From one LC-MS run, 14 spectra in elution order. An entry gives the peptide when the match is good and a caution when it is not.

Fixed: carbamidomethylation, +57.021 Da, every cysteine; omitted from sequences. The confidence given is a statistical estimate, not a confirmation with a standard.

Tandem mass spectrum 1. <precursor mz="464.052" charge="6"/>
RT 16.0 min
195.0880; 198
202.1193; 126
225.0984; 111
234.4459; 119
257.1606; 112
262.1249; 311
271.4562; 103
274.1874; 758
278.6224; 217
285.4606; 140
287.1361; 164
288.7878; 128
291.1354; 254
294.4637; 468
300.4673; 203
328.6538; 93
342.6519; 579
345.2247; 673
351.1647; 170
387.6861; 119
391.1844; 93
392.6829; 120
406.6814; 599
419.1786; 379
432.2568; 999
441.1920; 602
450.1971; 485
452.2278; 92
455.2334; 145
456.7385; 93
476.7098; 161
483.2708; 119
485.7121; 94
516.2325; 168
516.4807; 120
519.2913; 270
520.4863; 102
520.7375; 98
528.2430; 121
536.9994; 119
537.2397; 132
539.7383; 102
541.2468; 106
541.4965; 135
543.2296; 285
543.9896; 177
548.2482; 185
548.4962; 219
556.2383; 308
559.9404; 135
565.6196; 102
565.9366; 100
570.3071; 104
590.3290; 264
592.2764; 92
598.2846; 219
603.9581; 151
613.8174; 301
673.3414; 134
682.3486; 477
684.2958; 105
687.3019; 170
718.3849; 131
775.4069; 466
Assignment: HGSHHQQSADSSR[+0.9840]HSGIGHGQASSAVR
Certainty: high, 85%
Not ruled out: none close
Fragment assignments: {"195.0880": "b2", "225.0984": "internal SH", "257.1606": "y2-NH3", "271.4562": "b7+++", "274.1874": "y2", "278.6224": "b5++", "287.1361": "internal QSA", "300.4673": "b8+++", "342.6519": "b6++", "345.2247": "y3", "391.1844": "a4", "406.6814": "b7++", "419.1786": "b4", "432.2568": "y4", "441.1920": "b8-H2O++", "450.1971": "b8++", "455.2334": "y14+++", "456.7385": "y9++", "476.7098": "b9-H2O++", "485.7121": "b9++", "519.2913": "y5", "528.2430": "a5", "543.2296": "b10++", "556.2383": "b5", "565.6196": "y17+++", "590.3290": "y6", "603.9581": "y18+++", "613.8174": "y13++", "673.3414": "y14-H2O++", "682.3486": "y14++", "684.2958": "b6", "718.3849": "y7", "775.4069": "y8"}

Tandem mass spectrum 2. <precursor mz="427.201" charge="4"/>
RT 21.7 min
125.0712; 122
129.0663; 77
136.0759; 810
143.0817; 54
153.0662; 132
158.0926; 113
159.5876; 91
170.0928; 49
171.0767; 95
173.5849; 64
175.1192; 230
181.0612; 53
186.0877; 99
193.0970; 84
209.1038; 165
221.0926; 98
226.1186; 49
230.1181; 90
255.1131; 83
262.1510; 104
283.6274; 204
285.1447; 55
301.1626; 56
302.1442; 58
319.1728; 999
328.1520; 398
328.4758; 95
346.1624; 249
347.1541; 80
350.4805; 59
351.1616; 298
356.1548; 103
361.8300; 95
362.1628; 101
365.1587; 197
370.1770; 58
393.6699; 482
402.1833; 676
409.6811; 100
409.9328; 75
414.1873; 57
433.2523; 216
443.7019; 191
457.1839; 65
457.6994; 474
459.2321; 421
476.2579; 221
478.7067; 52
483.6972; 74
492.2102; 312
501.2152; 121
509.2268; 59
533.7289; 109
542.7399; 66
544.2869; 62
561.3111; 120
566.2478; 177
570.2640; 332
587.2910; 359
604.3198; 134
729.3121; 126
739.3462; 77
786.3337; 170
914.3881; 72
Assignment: HAHYGYGQSTQ[+0.9840]RGSR
Certainty: high, 85%
Not ruled out: none close
Fragment assignments: {"136.0759": "imm. Y", "158.0926": "y1-NH3", "173.5849": "b3++", "175.1192": "y1", "186.0877": "internal GQ", "193.0970": "internal YG-CO", "209.1038": "b2", "221.0926": "internal YG", "262.1510": "y2", "283.6274": "b5++", "301.1626": "y3-H2O", "302.1442": "y3-NH3", "319.1728": "y3", "328.1520": "b3-H2O", "346.1624": "b3", "356.1548": "b6-H2O++", "365.1587": "b6++", "393.6699": "b7++", "457.6994": "b8++", "492.2102": "b9-H2O++", "501.2152": "b9++", "509.2268": "b4", "566.2478": "b5", "587.2910": "y5-NH3", "604.3198": "y5", "729.3121": "b6", "786.3337": "b7", "914.3881": "b8"}

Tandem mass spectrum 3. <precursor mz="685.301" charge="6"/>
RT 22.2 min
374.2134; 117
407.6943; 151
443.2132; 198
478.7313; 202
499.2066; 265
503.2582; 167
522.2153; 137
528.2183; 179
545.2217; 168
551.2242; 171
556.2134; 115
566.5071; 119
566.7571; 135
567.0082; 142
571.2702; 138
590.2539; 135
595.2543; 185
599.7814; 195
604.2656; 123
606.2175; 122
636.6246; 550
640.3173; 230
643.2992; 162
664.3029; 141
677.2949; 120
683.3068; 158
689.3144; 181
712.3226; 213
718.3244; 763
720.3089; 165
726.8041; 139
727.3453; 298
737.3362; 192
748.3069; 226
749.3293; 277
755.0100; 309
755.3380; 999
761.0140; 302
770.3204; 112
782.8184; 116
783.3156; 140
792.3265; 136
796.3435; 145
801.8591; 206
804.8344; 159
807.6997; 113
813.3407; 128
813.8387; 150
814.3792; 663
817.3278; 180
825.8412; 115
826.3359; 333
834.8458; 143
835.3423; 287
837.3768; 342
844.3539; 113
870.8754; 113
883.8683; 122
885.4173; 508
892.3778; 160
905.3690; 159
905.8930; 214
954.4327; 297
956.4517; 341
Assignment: SHHEDRAGHGHSADSSRQSGTPHAETSSGGQAASSHEQAR as its M+2 isotope
Certainty: low, 45%
Not ruled out: SHHEDRAGHGHSADSSRQ[+0.9840]SGTPHAETSSGGQAASSHEQAR as its M+1 isotope [low, 45%]
Fragment assignments for the first candidate: {"374.2134": "y3", "407.6943": "y7++", "443.2132": "y8++", "478.7313": "y9++", "503.2582": "y4", "571.2702": "y11++", "599.7814": "y12++", "636.6246": "y19+++", "640.3173": "y5", "643.2992": "y13++", "689.3144": "y21+++", "718.3244": "y22+++", "727.3453": "y6", "737.3362": "y15++", "761.0140": "y23+++", "782.8184": "b15-NH3++", "783.3156": "b15-NH3++ M+1", "801.8591": "y16++", "814.3792": "y7", "825.8412": "b16-H2O++", "826.3359": "b16-NH3++", "834.8458": "b16++", "835.3423": "b16++ M+1", "837.3768": "y17++", "885.4173": "y8", "954.4327": "y19++", "956.4517": "y9"}

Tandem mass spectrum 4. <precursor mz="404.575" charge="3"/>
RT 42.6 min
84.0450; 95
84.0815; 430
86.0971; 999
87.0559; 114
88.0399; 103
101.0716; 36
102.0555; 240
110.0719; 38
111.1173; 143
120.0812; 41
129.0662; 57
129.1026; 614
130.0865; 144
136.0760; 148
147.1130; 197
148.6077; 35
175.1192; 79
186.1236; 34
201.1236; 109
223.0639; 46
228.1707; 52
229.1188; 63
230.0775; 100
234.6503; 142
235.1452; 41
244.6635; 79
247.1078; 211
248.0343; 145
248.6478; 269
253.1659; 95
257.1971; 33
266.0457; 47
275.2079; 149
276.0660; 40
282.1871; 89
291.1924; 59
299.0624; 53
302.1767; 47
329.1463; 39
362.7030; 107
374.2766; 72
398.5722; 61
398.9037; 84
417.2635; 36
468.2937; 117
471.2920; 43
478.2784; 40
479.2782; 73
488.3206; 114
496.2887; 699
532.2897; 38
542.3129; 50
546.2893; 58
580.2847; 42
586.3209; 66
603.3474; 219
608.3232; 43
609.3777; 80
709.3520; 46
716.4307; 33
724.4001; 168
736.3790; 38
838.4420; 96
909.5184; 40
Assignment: [+26.0157]-LRAEIDNVKK
Certainty: moderate, 65%
Not ruled out: none close
Fragment assignments: {"84.0450": "imm. E-H2O", "84.0815": "imm. K-NH3", "86.0971": "imm. L/I", "87.0559": "imm. N", "88.0399": "imm. D", "102.0555": "imm. E", "129.1026": "y1-H2O", "130.0865": "y1-NH3", "147.1130": "y1", "148.6077": "b2++", "175.1192": "b3-H2O++", "201.1236": "internal ID-CO", "228.1707": "internal VK", "229.1188": "internal ID", "230.0775": "internal DN", "244.6635": "y4++", "248.6478": "b4++", "257.1971": "y2-H2O", "275.2079": "y2", "302.1767": "y5++", "329.1463": "internal DNV", "362.7030": "b6++", "374.2766": "y3", "398.5722": "parent-H2O+++", "398.9037": "parent-NH3+++", "468.2937": "a4", "471.2920": "y4-NH3", "478.2784": "b4-H2O", "488.3206": "y4", "496.2887": "b4", "586.3209": "y5-NH3", "603.3474": "y5", "609.3777": "b5", "716.4307": "y6", "724.4001": "b6", "838.4420": "b7"}

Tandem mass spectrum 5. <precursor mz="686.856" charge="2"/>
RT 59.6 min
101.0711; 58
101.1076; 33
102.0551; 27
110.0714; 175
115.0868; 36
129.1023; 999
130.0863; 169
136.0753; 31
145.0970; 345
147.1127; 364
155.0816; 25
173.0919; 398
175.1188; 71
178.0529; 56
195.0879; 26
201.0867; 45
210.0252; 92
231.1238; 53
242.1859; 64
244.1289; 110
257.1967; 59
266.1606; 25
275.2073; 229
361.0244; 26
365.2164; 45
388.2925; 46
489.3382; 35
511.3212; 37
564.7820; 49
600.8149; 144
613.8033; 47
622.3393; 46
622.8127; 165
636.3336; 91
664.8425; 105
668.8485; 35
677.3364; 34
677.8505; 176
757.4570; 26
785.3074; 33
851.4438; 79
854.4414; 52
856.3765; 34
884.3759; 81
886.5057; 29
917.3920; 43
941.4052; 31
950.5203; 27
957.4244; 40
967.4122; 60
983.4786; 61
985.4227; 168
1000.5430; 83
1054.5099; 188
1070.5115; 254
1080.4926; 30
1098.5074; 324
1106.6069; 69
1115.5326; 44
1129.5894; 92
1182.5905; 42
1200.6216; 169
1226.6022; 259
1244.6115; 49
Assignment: not identified

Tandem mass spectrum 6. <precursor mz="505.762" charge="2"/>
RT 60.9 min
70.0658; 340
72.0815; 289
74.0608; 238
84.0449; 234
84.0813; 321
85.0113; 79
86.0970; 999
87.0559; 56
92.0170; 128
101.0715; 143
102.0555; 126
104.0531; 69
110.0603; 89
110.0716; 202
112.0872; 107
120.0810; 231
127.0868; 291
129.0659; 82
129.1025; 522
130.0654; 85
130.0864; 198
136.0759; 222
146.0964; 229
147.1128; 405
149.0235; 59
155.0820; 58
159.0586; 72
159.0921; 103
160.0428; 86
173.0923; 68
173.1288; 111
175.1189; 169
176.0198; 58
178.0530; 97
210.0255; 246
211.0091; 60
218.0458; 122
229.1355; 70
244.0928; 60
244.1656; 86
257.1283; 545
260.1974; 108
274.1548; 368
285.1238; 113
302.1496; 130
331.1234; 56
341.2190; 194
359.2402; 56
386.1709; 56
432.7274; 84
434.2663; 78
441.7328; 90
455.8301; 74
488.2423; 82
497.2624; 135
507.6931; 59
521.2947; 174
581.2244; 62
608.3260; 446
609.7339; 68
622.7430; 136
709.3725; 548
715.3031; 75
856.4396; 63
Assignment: [+26.0157]-QFTSSSSIK
Certainty: high, 85%
Not ruled out: none close
Fragment assignments: {"74.0608": "imm. T", "84.0449": "imm. Q-NH3", "84.0813": "imm. K-NH3", "86.0970": "imm. L/I", "101.0715": "imm. Q", "120.0810": "imm. F", "127.0868": "a1", "129.1025": "y1-H2O", "130.0864": "y1-NH3", "147.1128": "y1", "155.0820": "b1", "260.1974": "y2", "274.1548": "a2", "285.1238": "b2-NH3", "302.1496": "b2", "386.1709": "b3-NH3", "434.2663": "y4", "521.2947": "y5", "608.3260": "y6", "709.3725": "y7", "856.4396": "y8"}

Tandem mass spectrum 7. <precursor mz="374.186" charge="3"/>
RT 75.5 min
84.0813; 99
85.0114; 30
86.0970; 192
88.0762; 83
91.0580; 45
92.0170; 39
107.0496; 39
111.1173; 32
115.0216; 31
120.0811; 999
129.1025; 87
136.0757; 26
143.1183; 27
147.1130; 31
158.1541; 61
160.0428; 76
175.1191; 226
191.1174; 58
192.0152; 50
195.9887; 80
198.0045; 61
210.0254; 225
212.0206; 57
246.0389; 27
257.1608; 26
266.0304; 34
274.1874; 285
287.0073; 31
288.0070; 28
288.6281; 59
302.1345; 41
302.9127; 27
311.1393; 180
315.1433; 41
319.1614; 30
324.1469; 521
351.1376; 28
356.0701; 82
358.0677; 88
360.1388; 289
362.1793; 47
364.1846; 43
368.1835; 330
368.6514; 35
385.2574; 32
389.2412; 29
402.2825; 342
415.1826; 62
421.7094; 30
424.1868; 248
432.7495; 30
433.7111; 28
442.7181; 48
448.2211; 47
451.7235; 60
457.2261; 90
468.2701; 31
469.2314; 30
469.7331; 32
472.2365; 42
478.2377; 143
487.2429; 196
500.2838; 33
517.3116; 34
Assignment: unassigned

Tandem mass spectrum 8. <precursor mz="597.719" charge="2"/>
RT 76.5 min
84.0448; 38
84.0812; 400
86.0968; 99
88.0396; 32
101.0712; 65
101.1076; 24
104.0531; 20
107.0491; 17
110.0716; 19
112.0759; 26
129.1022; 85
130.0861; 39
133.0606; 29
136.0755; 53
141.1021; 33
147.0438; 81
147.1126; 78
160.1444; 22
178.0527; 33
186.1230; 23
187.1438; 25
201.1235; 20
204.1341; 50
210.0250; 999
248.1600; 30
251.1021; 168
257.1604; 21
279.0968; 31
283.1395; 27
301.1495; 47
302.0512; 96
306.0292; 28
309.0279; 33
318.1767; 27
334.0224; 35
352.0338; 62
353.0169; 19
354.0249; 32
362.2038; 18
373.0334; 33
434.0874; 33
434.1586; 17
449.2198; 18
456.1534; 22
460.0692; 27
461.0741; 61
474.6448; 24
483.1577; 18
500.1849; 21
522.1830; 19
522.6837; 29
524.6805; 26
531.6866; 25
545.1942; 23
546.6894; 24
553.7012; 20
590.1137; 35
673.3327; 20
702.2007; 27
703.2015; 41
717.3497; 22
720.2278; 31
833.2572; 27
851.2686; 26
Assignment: DYQELMNTK plus an iron(III) ion in place of three protons (+52.911 Da), site not determined
Certainty: low, 40%
Not ruled out: none close
Fragment assignments: {"84.0448": "imm. E-H2O", "84.0812": "imm. K-NH3", "86.0968": "imm. L/I", "101.0712": "imm. Q", "101.1076": "imm. K", "104.0531": "imm. M", "129.1022": "y1-H2O", "130.0861": "y1-NH3", "136.0755": "imm. Y", "147.1126": "y1", "248.1600": "y2", "362.2038": "y3", "460.0692": "b3", "702.2007": "b5", "717.3497": "y6-H2O"}

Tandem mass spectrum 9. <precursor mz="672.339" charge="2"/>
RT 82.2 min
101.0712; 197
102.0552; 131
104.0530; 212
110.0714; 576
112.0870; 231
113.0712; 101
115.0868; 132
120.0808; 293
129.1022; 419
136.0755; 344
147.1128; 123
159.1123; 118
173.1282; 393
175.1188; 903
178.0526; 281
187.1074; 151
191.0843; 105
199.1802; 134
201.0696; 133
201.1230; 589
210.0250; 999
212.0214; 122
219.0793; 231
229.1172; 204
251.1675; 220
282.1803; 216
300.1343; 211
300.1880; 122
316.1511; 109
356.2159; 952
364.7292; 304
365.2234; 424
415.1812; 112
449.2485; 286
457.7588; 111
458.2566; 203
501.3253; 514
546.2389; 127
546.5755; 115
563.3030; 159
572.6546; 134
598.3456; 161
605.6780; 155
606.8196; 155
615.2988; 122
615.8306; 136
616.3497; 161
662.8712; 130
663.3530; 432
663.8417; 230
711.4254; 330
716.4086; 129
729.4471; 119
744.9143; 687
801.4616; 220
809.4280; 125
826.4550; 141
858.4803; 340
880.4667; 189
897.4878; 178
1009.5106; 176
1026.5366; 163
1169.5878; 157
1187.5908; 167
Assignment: no peptide assigned

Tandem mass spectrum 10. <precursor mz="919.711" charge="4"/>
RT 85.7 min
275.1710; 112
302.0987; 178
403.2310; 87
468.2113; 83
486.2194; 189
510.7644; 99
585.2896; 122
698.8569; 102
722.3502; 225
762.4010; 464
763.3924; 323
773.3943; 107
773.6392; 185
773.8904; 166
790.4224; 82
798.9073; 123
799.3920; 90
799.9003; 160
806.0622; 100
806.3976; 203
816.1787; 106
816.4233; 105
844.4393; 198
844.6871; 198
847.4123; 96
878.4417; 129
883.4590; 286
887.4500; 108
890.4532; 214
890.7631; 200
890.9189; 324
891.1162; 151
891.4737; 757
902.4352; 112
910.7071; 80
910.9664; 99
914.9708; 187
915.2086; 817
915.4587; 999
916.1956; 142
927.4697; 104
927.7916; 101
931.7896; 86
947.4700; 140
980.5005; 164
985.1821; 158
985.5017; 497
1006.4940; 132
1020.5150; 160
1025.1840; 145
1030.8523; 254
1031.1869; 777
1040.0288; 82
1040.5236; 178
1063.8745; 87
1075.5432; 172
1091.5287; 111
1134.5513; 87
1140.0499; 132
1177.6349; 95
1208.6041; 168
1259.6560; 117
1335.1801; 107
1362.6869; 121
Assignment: EGDIAVHGVQPGVHEAGKEAGQFGQGVHHTLEQAGK as its M+1 isotope
Certainty: high, 90%
Not ruled out: none close
Fragment assignments: {"275.1710": "y3", "302.0987": "b3", "403.2310": "y4", "468.2113": "b5-H2O", "486.2194": "b5", "510.7644": "y9++", "585.2896": "b6", "698.8569": "b14++", "722.3502": "b7", "798.9073": "b16++", "806.0622": "y23+++", "806.3976": "y23+++ M+1", "847.4123": "y16++", "878.4417": "b9", "883.4590": "y8", "890.4532": "y26+++", "914.9708": "parent-H2O++++", "915.2086": "parent-NH3++++", "915.4587": "parent-NH3++++ M+1", "947.4700": "y18++", "1006.4940": "b10", "1020.5150": "y9", "1030.8523": "y30+++", "1031.1869": "y30+++ M+1", "1040.0288": "y20++", "1040.5236": "y20++ M+1", "1063.8745": "y31+++", "1075.5432": "y21++", "1091.5287": "b32+++", "1140.0499": "y22++", "1208.6041": "y23++", "1259.6560": "b13", "1335.1801": "y26++"}

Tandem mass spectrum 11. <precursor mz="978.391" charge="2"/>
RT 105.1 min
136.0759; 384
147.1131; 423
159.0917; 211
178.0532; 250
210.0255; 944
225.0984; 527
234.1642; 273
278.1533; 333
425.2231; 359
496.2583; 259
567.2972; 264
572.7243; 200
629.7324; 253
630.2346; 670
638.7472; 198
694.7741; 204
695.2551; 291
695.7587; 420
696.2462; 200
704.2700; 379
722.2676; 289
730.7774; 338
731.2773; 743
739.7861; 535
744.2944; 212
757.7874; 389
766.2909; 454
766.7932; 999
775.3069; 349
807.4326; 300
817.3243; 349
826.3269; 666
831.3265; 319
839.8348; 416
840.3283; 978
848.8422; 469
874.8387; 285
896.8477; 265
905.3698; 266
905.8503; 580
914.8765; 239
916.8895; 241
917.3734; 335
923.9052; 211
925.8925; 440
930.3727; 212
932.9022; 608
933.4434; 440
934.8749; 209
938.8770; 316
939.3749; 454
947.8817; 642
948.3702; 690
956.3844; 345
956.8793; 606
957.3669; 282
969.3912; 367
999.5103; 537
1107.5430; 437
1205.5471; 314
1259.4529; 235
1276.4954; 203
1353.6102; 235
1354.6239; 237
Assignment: LAEQAERYEDMAAFMK with an iron(III) ion in place of three protons (+52.911 Da); the site is not settled
Certainty: high, 90%
Not ruled out: none close
Fragment assignments: {"136.0759": "imm. Y", "147.1131": "y1", "278.1533": "y2", "425.2231": "y3", "496.2583": "y4", "567.2972": "y5", "629.7324": "b10++", "695.2551": "b11++", "695.7587": "b11++ M+1", "722.2676": "y11++", "730.7774": "b12++", "757.7874": "y12++", "766.2909": "b13++", "969.3912": "parent-H2O++"}

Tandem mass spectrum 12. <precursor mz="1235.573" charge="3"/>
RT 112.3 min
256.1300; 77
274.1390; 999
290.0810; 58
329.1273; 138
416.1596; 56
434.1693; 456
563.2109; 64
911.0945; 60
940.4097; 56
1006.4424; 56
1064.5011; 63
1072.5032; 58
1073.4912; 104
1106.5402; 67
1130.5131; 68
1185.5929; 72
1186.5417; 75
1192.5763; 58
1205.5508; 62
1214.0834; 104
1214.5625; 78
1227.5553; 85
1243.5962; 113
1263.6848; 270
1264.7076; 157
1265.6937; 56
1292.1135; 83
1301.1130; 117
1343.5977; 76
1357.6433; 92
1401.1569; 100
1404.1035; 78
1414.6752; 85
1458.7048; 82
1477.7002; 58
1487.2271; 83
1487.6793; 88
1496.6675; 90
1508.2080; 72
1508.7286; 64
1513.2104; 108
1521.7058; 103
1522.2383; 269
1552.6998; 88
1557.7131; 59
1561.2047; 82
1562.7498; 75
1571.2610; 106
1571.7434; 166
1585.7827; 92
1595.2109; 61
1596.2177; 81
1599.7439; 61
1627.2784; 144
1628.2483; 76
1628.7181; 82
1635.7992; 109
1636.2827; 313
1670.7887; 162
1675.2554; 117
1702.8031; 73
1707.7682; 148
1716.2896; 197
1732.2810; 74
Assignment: none found

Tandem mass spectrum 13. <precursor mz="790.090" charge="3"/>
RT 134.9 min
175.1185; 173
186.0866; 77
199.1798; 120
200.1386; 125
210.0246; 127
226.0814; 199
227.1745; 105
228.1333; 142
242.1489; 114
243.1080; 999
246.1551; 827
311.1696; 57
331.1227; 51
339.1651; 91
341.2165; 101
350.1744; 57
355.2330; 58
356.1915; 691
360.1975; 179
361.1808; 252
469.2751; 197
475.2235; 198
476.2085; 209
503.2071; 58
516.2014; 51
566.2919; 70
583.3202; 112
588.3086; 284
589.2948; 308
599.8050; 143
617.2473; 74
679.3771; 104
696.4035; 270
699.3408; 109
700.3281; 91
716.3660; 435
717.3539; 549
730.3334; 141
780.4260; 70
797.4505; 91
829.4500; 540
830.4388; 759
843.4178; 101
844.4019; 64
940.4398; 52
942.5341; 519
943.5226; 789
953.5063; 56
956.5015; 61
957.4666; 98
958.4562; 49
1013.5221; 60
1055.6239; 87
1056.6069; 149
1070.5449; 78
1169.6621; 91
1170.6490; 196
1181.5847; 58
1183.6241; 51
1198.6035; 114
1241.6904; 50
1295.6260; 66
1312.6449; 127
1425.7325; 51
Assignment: NQILNLTTDNANILLQIDN[+0.9840]AR
Certainty: high, 95%
Not ruled out: none close
Fragment assignments: {"175.1185": "y1", "186.0866": "internal NA", "199.1798": "internal IL-CO", "200.1386": "internal LN-CO", "226.0814": "b2-NH3", "227.1745": "internal IL", "228.1333": "internal LN", "242.1489": "internal QI", "243.1080": "b2", "246.1551": "y2", "331.1227": "internal TDN", "339.1651": "b3-NH3", "341.2165": "internal ILN", "350.1744": "y6-H2O++", "355.2330": "internal QIL", "356.1915": "b3", "361.1808": "y3", "469.2751": "b4", "476.2085": "y4", "566.2919": "b5-NH3", "583.3202": "b5", "589.2948": "y5", "679.3771": "b6-NH3", "696.4035": "b6", "699.3408": "y6-H2O", "700.3281": "y6-NH3", "717.3539": "y6", "780.4260": "b7-NH3", "797.4505": "b7", "830.4388": "y7", "943.5226": "y8", "1013.5221": "b9", "1056.6069": "y9", "1170.6490": "y10", "1181.5847": "b11-NH3", "1198.6035": "b11", "1241.6904": "y11", "1295.6260": "b12-NH3", "1312.6449": "b12", "1425.7325": "b13"}

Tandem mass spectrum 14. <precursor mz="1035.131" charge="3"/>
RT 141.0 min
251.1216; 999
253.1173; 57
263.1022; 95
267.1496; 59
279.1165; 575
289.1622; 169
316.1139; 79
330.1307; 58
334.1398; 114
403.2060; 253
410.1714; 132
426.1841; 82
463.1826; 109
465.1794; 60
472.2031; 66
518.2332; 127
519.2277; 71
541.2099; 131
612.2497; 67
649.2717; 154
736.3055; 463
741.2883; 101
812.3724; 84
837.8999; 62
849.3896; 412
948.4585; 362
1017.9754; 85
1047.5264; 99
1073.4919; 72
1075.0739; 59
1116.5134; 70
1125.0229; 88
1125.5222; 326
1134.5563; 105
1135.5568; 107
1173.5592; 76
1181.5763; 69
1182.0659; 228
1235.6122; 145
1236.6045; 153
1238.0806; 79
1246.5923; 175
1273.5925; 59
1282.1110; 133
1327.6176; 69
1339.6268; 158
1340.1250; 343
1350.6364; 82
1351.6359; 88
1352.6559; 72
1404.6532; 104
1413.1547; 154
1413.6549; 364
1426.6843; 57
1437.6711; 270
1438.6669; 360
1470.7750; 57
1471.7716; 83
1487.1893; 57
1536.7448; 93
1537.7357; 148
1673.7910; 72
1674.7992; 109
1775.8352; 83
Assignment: MFFDAELSQMQ[+0.9840]THVSDTSVVLSMDNNR
Certainty: low, 50%
Not ruled out: MFFDAELSQ[+0.9840]MQTHVSDTSVVLSMDNNR [very low, 10%]
Fragment assignments for the first candidate: {"251.1216": "a2", "263.1022": "internal FD", "279.1165": "b2", "289.1622": "y2", "316.1139": "internal DAE", "334.1398": "internal FDA", "403.2060": "y3", "410.1714": "internal FFD", "426.1841": "b3", "463.1826": "internal FDAE", "518.2332": "y4", "541.2099": "b4", "612.2497": "b5", "649.2717": "y5", "736.3055": "y6", "741.2883": "b6", "849.3896": "y7", "948.4585": "y8", "1017.9754": "y18++", "1047.5264": "y9", "1073.4919": "y19-NH3++", "1116.5134": "y20-H2O++", "1125.5222": "y20++", "1134.5563": "y10", "1135.5568": "y10 M+1", "1173.5592": "y21-NH3++", "1182.0659": "y21++", "1235.6122": "y11", "1238.0806": "y22-NH3++", "1246.5923": "y22++", "1273.5925": "y23-NH3++", "1282.1110": "y23++", "1339.6268": "y24++", "1340.1250": "y24++ M+1", "1350.6364": "y12", "1351.6359": "y12 M+1", "1404.6532": "y25-NH3++", "1413.1547": "y25++", "1413.6549": "y25++ M+1", "1437.6711": "y13", "1438.6669": "y13 M+1", "1536.7448": "y14", "1537.7357": "y14 M+1", "1673.7910": "y15", "1674.7992": "y15 M+1"}

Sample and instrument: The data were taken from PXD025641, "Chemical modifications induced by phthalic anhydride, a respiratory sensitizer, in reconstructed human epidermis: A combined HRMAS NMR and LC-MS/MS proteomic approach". The origin of the sample is Homo sapiens. Sample details: material: reconstructed human epidermis. Protein cleavage by trypsin. The instrument was Q Exactive HF.